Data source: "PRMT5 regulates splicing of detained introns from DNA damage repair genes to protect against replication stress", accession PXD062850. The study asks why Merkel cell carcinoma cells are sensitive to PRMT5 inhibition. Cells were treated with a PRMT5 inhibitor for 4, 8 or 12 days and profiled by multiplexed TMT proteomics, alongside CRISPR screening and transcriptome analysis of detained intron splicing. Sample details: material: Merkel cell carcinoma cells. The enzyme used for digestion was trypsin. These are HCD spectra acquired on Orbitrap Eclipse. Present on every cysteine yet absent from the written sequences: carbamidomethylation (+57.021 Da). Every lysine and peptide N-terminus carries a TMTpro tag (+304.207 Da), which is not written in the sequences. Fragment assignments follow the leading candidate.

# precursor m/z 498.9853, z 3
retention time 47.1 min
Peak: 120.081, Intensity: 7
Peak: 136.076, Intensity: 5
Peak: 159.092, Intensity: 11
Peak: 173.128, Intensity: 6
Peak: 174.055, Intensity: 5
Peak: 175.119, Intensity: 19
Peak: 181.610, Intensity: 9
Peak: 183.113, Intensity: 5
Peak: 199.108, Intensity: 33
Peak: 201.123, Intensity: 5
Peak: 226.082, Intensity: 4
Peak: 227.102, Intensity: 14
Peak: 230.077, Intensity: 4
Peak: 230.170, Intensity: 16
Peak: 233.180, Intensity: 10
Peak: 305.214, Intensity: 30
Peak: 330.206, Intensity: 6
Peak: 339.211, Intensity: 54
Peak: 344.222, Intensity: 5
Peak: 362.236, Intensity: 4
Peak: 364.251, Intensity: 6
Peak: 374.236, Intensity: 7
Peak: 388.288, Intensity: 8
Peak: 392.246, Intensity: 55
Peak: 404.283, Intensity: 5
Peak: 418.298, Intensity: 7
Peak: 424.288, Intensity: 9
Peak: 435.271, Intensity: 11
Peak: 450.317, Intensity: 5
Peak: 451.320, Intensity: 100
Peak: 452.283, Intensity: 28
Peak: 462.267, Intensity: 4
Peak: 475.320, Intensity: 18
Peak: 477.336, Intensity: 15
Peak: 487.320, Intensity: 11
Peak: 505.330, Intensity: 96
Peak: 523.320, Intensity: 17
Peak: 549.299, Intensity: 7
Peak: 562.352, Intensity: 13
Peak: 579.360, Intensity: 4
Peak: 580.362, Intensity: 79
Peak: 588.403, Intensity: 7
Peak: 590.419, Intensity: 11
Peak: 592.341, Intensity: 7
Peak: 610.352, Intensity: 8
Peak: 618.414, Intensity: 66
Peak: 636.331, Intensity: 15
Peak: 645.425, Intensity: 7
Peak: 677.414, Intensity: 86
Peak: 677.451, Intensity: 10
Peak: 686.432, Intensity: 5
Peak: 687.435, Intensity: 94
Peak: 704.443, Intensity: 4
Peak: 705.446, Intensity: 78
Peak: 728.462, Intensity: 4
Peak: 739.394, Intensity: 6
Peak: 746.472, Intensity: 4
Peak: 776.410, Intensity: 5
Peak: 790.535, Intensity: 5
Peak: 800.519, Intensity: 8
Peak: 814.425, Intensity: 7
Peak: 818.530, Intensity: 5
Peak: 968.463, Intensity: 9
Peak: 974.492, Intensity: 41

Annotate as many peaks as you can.
451.32 y1 | 580.36 y2 | 677.41 y3 | 339.21 y3^2 | 392.25 b1 | 505.33 b2 | 618.41 b3 | 705.45 b4 | 818.53 b5 | 562.35 y2-H2O | 330.21 y3-H2O^2 | 487.32 b2-H2O | 687.44 b4-H2O | 800.52 b5-H2O | 364.25 a1 | 477.34 a2 | 590.42 a3 | 677.45 a4 | 790.54 a5 | 173.13 int LS-CO | 183.11 int LS-H2O | 199.11 int PE-CO | 201.12 int LS | 227.10 int PE | 305.21 whole tag

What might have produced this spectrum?
SLLSLPEK (0.99)

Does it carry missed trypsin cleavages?
No.

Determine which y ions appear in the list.
y1, y2 and y3.

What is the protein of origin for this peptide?
Cell division cycle and apoptosis regulator protein 1 (CCAR1, Q8IX12), residues 789 to 796.

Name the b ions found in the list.
b1, b2, b3, b4 and b5.